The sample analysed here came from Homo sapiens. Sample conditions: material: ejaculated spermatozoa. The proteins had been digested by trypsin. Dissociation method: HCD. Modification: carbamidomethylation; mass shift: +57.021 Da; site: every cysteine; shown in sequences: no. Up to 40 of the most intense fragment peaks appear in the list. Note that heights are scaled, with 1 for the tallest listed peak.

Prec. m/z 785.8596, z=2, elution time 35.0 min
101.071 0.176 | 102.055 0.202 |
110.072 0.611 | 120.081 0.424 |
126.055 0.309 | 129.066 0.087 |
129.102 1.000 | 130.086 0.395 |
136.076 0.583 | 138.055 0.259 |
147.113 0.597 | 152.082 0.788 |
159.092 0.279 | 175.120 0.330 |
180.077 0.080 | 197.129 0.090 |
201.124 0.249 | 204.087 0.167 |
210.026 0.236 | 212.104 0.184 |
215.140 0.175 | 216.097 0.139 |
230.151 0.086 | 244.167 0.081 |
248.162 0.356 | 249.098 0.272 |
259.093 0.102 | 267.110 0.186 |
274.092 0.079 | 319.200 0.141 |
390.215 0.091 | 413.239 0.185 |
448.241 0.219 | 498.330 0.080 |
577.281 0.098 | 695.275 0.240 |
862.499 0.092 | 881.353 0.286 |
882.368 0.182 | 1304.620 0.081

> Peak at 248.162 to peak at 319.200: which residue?
gap=71.038; residue=alanine (A); residue mass=71.037

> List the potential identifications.
[Acetyl]-HSAENNWIEEATK
Posterior probability: 0.99

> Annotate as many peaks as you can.
102.055: imm. E
110.072: imm. H
129.102: y1-18
130.086: y1-17
147.113: y1
152.082: a1
159.092: imm. W
180.077: b1
230.151: y2-18
248.162: y2
249.098: b2-18
259.093: int. EE
267.110: b2
319.200: y3
448.241: y4
577.281: y5
695.275: b6
881.353: b7
1304.620: y11

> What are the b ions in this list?
b1, b2, b6 and b7.

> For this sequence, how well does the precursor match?
The computed m/z is 785.8603; the error is therefore -0.8 ppm.

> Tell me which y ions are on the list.
y1, y2, y3, y4, y5 and y11.

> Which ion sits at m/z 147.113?
m/z 147.113 is y1: the last residue (K), charge 1+.